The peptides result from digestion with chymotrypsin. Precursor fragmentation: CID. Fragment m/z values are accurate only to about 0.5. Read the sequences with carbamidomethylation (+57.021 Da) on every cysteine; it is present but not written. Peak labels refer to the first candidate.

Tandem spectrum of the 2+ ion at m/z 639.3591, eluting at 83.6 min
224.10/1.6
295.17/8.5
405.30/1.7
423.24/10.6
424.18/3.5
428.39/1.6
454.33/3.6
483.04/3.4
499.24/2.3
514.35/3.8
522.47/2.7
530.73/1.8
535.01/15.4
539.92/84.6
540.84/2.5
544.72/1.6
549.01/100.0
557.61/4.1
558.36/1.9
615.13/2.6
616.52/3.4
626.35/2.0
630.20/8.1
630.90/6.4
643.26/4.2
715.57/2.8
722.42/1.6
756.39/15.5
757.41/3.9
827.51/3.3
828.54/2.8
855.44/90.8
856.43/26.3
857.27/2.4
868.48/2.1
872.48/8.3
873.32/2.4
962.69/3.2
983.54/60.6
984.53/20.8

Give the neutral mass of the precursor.
By the relation M = (m/z − 1.00728) × 2, M is 1276.704 Da.

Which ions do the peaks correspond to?
295.17 [y2], 423.24 [y3], 424.18 [y3 13C], 514.35 [b4], 522.47 [y4], 539.92 [b9-H2O^2], 549.01 [b9^2], 630.20 [precursor-H2O^2], 643.26 [b5], 756.39 [b6], 757.41 [b6 13C], 827.51 [a7], 855.44 [b7], 856.43 [b7 13C], 983.54 [b8], 984.53 [b8 13C]

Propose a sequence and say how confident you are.
RDLEELVKLY
Conf.: 99%

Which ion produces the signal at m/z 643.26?
What appears at m/z 643.26 is b5, namely the first 5 residues (RDLEE), charge 1+.

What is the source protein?
Carboxypeptidase N subunit 2 (CPN2, P22792), residues 334 to 343.